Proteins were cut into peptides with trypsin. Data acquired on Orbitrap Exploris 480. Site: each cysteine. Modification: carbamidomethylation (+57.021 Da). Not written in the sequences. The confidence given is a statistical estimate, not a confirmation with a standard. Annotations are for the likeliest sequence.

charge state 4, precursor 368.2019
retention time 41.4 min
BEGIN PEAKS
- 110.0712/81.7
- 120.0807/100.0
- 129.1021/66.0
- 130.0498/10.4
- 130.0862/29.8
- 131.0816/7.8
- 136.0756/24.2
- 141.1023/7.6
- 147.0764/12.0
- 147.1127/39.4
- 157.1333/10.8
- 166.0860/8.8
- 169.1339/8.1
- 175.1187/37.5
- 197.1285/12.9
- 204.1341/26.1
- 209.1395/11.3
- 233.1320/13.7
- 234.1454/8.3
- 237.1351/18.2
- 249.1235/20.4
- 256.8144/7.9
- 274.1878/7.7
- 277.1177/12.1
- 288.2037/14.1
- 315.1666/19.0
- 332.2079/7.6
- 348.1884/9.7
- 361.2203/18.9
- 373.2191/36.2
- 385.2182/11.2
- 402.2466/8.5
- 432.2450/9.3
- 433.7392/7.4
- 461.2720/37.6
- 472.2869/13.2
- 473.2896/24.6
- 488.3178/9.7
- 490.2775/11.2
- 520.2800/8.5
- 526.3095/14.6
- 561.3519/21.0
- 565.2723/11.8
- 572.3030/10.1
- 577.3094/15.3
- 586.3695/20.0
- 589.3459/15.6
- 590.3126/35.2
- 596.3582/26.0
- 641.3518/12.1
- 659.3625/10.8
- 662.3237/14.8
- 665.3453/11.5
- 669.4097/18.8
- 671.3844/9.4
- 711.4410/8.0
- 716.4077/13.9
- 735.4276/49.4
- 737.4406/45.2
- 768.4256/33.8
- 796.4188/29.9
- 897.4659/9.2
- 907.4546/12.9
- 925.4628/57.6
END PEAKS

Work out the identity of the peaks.
110.0712 [imm. H], 129.1021 [y1-18], 925.4628 [b8], 147.1127 [y1], 768.4256 [a7], 796.4188 [b7], 130.0862 [y1-17], 204.1341 [y2], 315.1666 [y3-18], 237.1351 [b2], 907.4546 [b8-18], 641.3518 [b6-18], 209.1395 [a2], 659.3625 [b6], 432.2450 [y4], 897.4659 [a8], 332.2079 [b3-18]

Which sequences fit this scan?
HVLHTAHELVEGK
Estimated confidence: firm
Competing matches: -

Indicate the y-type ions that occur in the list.
y1, y2 and y4.

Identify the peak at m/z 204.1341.
Peak at m/z 204.1341, assigned y2: the last 2 residues (GK), charge 1+.